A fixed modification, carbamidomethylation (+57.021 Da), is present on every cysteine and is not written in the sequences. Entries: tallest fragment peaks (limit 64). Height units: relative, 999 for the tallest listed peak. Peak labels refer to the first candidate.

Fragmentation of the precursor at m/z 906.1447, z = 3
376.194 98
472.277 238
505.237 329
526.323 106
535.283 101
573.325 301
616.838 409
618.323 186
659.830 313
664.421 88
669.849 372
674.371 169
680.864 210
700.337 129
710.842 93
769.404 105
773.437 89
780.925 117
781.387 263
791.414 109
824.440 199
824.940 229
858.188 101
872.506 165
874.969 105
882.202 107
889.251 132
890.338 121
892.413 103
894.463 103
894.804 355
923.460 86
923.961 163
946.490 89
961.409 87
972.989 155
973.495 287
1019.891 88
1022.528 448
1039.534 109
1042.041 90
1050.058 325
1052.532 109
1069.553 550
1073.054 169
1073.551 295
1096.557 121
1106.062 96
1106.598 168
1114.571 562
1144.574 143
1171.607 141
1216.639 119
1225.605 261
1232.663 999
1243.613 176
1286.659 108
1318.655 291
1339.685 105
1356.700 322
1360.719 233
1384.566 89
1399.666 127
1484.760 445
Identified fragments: 376.194: y3 +SNR, 505.237: y4 +E, 618.323: y5 +I, 781.387: y6 +Y, 1022.528: y8 +LQ, 1232.663: y10 +PI, 616.838: y10++, 1360.719: y11 +Q, 680.864: y11++, 780.925: y13++ +SI, 824.440: y14++ +S, 526.323: b5, 769.404: b7 +NE, 1069.553: b10 +SNV, 1243.613: b12 +SS, 1356.700: b13 +I, 1484.760: b14 +Q, 892.413: y7-NH3, 1052.532: b10-NH3, 1225.605: b12-H2O, 1339.685: b13-NH3, 824.940: y14++ isotope
What it could be:
- LIDALNESNVSSIQPILQYIESNR	0.99
PTMs: none
Elemental formula: C118H194N32O41
Calculated monoisotopic mass: 2715.4079 Da
Explained intensity: 46%
Bond coverage: 12 of 23
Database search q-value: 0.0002
Source protein: Heat-inducible transcription repressor HrcA (hrcA, P68794)
Position in protein: 236-259
Neutral mass: 2715.412 Da

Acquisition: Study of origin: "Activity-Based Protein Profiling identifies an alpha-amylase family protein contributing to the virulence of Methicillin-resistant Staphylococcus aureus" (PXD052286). The sample was obtained from Staphylococcus aureus. Recorded for this sample: strain: USA300 JE2; material: cells; medium: tryptic soy agar with 100 mM MgCl2; time: 24 h growth; extract: streptavidin enrichment of probe-labelled proteins. Protein cleavage by trypsin. Acquisition: CID on LTQ Orbitrap.